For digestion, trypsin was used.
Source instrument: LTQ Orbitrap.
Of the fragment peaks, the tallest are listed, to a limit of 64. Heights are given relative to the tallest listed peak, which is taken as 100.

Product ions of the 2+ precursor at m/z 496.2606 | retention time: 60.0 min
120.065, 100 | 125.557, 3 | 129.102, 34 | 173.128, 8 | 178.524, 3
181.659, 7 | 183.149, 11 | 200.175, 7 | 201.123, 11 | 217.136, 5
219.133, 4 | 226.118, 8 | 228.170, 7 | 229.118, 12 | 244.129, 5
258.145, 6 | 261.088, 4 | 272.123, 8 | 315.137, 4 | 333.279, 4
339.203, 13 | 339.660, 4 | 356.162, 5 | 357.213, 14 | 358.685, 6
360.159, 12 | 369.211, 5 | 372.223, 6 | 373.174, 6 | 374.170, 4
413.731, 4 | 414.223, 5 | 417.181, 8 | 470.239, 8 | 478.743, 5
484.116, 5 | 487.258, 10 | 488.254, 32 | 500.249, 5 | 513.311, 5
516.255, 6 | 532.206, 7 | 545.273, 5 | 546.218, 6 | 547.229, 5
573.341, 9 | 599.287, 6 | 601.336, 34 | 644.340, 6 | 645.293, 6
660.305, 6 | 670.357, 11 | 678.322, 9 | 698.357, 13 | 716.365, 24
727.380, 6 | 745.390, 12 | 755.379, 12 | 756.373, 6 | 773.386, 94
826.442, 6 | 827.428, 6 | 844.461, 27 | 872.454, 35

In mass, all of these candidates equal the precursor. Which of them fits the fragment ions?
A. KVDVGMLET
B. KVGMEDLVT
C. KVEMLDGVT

C, namely KVEMLDGVT. Matched fragment ions of the b and y series: 3 for A, 7 for B and 10 for C.

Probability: 99%
Fragment matches: 120.07 = y1, 219.13 = y2, 228.17 = b2, 357.21 = b3, 488.25 = b4, 601.34 = b5, 716.37 = b6, 358.69 = b6++, 773.39 = b7, 872.45 = b8, 201.12 = y2-H2O, 258.15 = y3-H2O, 373.17 = y4-H2O, 339.20 = b3-H2O, 470.24 = b4-H2O, 698.36 = b6-H2O, 755.38 = b7-H2O, 200.18 = a2, 573.34 = a5, 745.39 = a7, 844.46 = a8, 487.26 = parent-H2O++, 229.12 = internal VE, 261.09 = internal EM, 272.12 = internal DGV, 356.16 = internal EML-H2O, 360.16 = internal VEM, 374.17 = internal EML, 417.18 = internal MLDG